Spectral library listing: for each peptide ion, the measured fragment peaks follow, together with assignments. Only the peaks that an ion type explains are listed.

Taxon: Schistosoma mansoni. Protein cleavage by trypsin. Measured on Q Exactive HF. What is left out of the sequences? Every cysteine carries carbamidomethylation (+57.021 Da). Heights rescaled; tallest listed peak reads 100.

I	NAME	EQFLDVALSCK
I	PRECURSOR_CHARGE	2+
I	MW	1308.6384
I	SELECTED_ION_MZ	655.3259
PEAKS
101.071 : 10 imm Q / 102.055 : 20 a1 / 120.081 : 100 imm F /
129.102 : 29 y1-H2O / 130.086 : 9 y1-NH3 / 147.113 : 19 y1 /
240.097 : 30 b2-H2O / 258.108 : 22 b2 / 307.142 : 11 y2 /
394.174 : 24 y3 / 507.260 : 15 y4 / 578.296 : 26 y5 /
792.388 : 20 y7 / 905.468 : 13 y8 / 1052.542 : 23 y9
Estimated confidence: near certain

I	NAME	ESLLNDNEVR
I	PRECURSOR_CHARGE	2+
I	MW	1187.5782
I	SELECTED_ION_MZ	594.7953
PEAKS
84.045 : 4 imm E-H2O / 86.097 : 97 imm L/I / 102.055 : 5 a1 /
173.128 : 4 internal SL-CO / 175.119 : 13 y1 / 183.112 : 2 internal SL-H2O /
189.087 : 6 a2 / 199.071 : 15 b2-H2O / 201.123 : 8 internal SL /
217.081 : 8 b2 / 230.077 : 2 internal ND / 274.186 : 16 y2 /
312.154 : 14 b3-H2O / 330.166 : 6 b3 / 403.228 : 2 y3 /
473.161 : 2 internal NDNE / 517.272 : 27 y4 / 632.297 : 25 y5 /
729.314 : 20 y6-NH3 / 746.340 : 100 y6 / 842.398 : 9 y7-NH3 /
859.425 : 70 y7 / 972.509 : 18 y8
Estimated confidence: near certain